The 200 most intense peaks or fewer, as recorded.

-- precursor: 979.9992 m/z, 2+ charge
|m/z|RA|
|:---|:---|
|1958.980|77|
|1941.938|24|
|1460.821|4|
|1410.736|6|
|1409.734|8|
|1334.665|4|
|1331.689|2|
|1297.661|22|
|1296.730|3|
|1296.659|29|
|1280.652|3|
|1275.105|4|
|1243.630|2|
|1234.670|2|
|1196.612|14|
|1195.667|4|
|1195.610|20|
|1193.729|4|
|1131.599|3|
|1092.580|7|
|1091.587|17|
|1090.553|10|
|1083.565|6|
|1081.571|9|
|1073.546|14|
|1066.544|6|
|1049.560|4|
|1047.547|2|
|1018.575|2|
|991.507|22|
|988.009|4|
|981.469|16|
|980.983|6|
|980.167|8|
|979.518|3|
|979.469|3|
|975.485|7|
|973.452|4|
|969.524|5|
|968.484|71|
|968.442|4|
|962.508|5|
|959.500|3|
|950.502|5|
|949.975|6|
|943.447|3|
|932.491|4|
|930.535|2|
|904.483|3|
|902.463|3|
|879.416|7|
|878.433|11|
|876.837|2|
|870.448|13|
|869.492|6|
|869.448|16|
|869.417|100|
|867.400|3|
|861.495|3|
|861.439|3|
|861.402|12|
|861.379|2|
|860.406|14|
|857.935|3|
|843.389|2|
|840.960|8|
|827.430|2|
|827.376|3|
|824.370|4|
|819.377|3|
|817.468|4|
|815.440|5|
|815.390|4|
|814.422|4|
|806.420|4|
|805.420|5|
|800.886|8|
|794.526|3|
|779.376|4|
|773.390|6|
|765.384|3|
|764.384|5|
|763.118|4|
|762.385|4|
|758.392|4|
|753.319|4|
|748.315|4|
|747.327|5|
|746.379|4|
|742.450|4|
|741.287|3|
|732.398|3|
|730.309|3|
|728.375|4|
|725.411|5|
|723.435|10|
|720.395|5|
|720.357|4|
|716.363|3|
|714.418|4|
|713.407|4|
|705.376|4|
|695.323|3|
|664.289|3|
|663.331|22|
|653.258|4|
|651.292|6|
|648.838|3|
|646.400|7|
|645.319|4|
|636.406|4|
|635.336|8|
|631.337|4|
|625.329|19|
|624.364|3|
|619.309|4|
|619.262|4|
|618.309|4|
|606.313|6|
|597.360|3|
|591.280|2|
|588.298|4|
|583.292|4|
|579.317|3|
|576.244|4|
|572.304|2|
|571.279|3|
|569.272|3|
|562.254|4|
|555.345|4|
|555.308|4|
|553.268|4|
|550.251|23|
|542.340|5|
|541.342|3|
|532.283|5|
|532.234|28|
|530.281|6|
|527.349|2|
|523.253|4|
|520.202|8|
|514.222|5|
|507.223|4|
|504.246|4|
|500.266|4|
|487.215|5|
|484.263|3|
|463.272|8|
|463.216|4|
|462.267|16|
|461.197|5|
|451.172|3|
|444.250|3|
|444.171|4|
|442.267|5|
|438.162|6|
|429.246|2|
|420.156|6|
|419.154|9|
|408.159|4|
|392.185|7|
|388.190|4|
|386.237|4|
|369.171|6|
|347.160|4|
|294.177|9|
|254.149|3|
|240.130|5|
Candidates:
* YDASLITNIVPM(ox)YPAFK | confident, 99%
Formula: C92H139N19O26S
Precursor error: -1.1 ppm
Explained intensity: 53%
Precursor neutral mass: 1957.984 Da
Order taken from the database: Y1-D2, S4-L5, P11-M12, P14-A15, F16-K17
Peak annotations: 294.177 -> y2; 462.267 -> y4; 625.329 -> y5; 869.417 -> y7; 968.484 -> y8; 1081.571 -> y9; 1195.610 -> y10; 1296.659 -> y11; 648.838 -> y11++; 1409.734 -> y12; 705.376 -> y12++; 805.420 -> y14++; 840.960 -> y15++; 550.251 -> b5; 663.331 -> b6; 764.384 -> b7; 878.433 -> b8; 991.507 -> b9; 1090.553 -> b10; 1334.665 -> b12; 904.483 -> y8-CH4SO; 419.154 -> b4-H2O; 532.234 -> b5-H2O; 645.319 -> b6-H2O; 746.379 -> b7-H2O; 860.406 -> b8-H2O; 861.379 -> b8-NH3; 1073.546 -> b10-NH3; 635.336 -> a6; 1958.980 -> p; 408.159 -> int PM(ox)Y; 442.267 -> int LITN; 507.223 -> int VPM(ox)Y; 576.244 -> int PM(ox)YPA; 420.156 -> b4-H2O iso1; 463.272 -> y4 iso1; 765.384 -> b7 iso1; 861.402 -> b8-H2O iso1; 1196.612 -> y10 iso1; 1297.661 -> y11 iso1; 1410.736 -> y12 iso1

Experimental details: Protein digestion was performed with trypsin. Data acquired on timsTOF Pro.